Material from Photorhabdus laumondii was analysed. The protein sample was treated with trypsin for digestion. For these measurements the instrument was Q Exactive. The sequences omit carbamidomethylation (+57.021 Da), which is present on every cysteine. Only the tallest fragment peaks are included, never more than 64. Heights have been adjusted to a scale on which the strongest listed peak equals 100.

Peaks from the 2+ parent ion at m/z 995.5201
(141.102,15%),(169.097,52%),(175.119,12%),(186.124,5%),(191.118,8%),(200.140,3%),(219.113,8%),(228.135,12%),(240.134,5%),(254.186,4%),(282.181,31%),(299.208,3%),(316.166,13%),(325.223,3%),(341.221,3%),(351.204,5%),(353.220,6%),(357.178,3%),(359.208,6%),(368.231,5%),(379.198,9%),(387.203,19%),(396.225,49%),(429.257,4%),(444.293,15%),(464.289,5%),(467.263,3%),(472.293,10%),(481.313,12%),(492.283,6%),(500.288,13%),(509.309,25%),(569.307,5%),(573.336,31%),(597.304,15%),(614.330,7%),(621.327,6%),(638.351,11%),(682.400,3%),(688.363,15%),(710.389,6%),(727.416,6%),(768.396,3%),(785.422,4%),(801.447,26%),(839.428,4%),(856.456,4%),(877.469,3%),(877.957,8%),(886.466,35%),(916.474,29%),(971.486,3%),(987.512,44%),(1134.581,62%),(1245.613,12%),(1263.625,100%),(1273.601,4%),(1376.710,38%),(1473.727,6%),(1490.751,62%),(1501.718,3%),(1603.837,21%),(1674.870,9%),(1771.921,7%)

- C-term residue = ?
  Arginine (R).

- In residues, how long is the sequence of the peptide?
  A total of 18 residues.

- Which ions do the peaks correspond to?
  1263.625 y11; 1134.581 y10; 1490.751 y13; 169.097 int(AP); 396.225 int(PALN); 987.512 y9; 1376.710 y12; 886.466 y16^2+; 282.181 int(PAL); 573.336 y5; 916.474 y8; 801.447 y7; 509.309 int(PALNI); 1603.837 y14; 387.203 b4; 141.102 int(AP-28); 444.293 y4; 688.363 y6; 597.304 b6-17; 316.166 b3; 500.288 b5; 175.119 y1; 1245.613 y11-18; 228.135 int(LN); 638.351 int(PALNIE); 472.293 a5; 1674.870 y15; 219.113 b2; 191.118 a2; 877.957 y16-17^2+; 614.330 b6; 1771.921 y16; 359.208 a4; 1473.727 y13-17; 710.389 b7-17; 353.220 int(APAL); 727.416 b7; 240.134 int(APA); 856.456 b8; 839.428 b8-17; 200.140 int(LN-28); 357.178 int(NIE); 877.469 y16-18^2+; 341.221 int(LNI)

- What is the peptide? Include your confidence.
  1. FAPALNIEFADIDEGLVR (confidence 0.99)

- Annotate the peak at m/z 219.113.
  m/z: 219.113 | Ion: b2 | Description: the first 2 residues (FA), charge 1+